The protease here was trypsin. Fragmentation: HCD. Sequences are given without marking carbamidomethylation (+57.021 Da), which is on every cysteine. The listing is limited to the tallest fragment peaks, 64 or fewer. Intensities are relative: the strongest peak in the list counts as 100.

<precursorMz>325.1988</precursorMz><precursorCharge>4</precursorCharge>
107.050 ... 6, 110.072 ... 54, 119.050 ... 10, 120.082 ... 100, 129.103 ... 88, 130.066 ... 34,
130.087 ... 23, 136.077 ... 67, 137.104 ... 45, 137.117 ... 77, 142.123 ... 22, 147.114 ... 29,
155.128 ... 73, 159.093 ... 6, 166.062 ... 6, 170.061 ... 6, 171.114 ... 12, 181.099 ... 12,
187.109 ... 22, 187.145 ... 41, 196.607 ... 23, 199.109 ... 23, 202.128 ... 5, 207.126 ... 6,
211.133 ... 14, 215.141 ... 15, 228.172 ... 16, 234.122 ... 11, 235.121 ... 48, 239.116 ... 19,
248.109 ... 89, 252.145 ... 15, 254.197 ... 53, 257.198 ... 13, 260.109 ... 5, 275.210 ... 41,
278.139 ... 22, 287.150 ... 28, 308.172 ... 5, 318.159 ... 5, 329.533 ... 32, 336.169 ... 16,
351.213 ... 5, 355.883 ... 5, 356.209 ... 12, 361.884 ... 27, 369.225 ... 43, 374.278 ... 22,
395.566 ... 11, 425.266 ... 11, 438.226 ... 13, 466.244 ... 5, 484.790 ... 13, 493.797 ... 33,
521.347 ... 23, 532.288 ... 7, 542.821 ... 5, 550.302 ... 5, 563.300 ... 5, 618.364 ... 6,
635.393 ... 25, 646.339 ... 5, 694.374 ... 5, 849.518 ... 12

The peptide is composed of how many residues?
Number of residues: 11.

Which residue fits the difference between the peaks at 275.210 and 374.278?
With a residue mass of 99.068, valine (V) matches the gap of 99.068.

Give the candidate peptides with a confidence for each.
ITPHTLNFVKK
Estimated probability: 0.99

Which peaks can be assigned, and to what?
Imm-F 120.08, y1-H2O 129.10, Imm-H 110.07, a2 187.15, y2 275.21, y8++ 493.80, y8+++ 329.53, y1 147.11, y9+++ 361.88, y5 635.39, y4 521.35, y1-NH3 130.09, y3 374.28, internal TPH 336.17, b2 215.14, y8-H2O++ 484.79, y2-H2O 257.20, y7 849.52, y7++ 425.27, y10+++ 395.57, b5-H2O 532.29, y5-NH3 618.36, internal HTLN 466.24, b5 550.30, internal PHTLN 563.30, internal TPH-H2O 318.16